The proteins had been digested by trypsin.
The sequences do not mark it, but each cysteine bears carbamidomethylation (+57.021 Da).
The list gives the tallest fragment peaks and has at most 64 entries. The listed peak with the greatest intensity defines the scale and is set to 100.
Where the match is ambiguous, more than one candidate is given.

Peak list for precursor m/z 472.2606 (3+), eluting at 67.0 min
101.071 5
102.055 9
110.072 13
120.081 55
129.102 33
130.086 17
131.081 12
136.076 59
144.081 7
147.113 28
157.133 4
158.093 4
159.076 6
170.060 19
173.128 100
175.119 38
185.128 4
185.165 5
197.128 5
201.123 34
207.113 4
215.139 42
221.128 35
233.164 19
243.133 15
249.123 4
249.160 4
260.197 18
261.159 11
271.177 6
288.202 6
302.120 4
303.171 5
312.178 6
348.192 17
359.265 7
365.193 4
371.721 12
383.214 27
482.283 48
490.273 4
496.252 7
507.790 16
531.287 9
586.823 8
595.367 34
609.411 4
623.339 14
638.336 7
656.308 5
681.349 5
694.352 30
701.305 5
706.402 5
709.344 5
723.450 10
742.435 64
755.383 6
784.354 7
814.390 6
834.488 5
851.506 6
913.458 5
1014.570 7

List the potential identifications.
LESAYQNHLVLK
Confidence: confident, 99%

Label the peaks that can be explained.
101.07 = imm Q, 102.06 = imm E, 110.07 = imm H, 129.10 = y1-H2O, 130.09 = y1-NH3, 136.08 = imm Y, 147.11 = y1, 215.14 = a2, 243.13 = b2, 260.20 = y2, 359.27 = y3, 365.19 = int(NHL), 507.79 = y8++, 586.82 = y10++, 609.41 = y5, 723.45 = y6, 834.49 = y7-NH3, 851.51 = y7, 1014.57 = y8